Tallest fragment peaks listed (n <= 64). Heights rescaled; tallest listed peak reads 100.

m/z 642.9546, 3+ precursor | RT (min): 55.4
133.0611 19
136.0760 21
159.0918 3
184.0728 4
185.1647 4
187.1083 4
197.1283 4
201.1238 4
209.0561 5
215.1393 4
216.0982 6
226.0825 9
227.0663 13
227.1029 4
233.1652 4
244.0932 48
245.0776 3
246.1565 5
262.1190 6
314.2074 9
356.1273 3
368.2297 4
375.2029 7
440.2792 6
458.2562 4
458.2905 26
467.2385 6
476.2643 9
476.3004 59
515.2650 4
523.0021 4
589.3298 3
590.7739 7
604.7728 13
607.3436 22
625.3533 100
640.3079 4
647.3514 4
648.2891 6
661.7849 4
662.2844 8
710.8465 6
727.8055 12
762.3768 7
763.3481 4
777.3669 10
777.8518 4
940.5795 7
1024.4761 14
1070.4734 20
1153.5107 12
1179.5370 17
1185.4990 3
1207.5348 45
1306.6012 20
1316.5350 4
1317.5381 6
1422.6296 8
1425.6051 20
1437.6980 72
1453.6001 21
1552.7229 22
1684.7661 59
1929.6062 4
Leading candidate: DQMDPEQDREISDHVL
Confidence: 90%
Calculated monoisotopic mass: 1925.8425 Da
Protein match: DNA replication licensing factor MCM3 (MCM3, P25205)
Residues whose order the peaks leave open: D1-Q2, P5-D13, H14-L16
Assignments: y3 368.2297, y12 1437.6980, y13 1552.7229, b2 244.0932, y12-NH3 2+ 710.8465, b2-H2O 226.0825, b2-NH3 227.0663, a2 216.0982

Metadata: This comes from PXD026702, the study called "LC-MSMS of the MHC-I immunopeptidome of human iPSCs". The biological material was derived from Homo sapiens. Experimental condition: strain: Fibro-iPSC; material: cells; treatment: untreated; extract: MHC class I immunoprecipitation (W6/32). The workflow contained no protease digestion step. Spectra from Q Exactive HF.